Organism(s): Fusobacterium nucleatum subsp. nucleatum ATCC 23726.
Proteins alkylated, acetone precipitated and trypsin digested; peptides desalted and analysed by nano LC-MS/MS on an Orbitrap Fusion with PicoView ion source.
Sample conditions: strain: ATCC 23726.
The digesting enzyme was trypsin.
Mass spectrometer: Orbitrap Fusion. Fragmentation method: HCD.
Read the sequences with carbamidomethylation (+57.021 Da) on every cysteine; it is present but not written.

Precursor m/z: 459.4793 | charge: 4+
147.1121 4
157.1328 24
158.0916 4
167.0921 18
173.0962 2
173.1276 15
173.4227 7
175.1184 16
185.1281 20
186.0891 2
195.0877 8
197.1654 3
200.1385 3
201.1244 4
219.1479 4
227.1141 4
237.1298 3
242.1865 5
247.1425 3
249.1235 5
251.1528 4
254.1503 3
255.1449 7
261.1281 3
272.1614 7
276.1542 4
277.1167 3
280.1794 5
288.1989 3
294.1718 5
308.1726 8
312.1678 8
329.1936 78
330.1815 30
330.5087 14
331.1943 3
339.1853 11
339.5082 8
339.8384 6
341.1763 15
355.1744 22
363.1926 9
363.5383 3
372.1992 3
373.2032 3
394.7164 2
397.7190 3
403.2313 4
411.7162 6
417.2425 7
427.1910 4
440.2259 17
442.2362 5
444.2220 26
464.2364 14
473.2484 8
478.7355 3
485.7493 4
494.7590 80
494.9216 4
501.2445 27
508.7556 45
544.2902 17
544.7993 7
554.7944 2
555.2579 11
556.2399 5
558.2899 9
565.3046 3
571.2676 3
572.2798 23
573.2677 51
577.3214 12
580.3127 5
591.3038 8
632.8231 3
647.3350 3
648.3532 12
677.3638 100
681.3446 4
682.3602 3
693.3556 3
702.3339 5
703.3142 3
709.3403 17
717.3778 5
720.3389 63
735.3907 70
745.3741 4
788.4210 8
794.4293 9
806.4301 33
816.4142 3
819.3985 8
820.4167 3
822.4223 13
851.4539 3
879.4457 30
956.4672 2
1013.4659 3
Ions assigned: [(175.12, "y1"), (329.19, "y3"), (444.22, "y4"), (573.27, "y5"), (720.34, "y6"), (819.40, "y7"), (956.47, "y8"), (478.74, "y8++"), (1013.47, "y9"), (158.09, "b3++"), (372.20, "b4"), (501.24, "b5"), (572.28, "b6"), (709.34, "b7"), (355.17, "b7++"), (822.42, "b8"), (411.72, "b8++"), (879.45, "b9"), (440.23, "b9++"), (508.76, "b10++"), (339.51, "b10+++"), (558.29, "b11++"), (255.14, "y2-NH3"), (312.17, "y3-NH3"), (427.19, "y4-NH3"), (556.24, "y5-NH3"), (702.33, "y6-H2O"), (703.31, "y6-NH3"), (227.11, "b2-NH3"), (555.26, "b6-NH3"), (473.25, "a5"), (681.34, "a7"), (794.43, "a8"), (851.45, "a9"), (167.09, "internal GH-CO"), (195.09, "internal GH"), (219.15, "internal VF-CO"), (247.14, "internal VF"), (249.12, "internal FE-CO"), (251.15, "internal HL"), (277.12, "internal FE"), (308.17, "internal HLG")]
Putative peptide: SRAGEAHLGHVFEDGPR
Match probability: 0.99
Elemental formula: C78H119N27O25; Calculated monoisotopic mass: 1833.8870 Da; Precursor error: +0.6 ppm; Matched intensity: 48%; Cleavages seen: 13 of 16; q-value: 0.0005; Protein match: Multifunctional fusion protein (msrB, D5RDT2); Position in protein: 443-459; Measured neutral mass: 1833.888 Da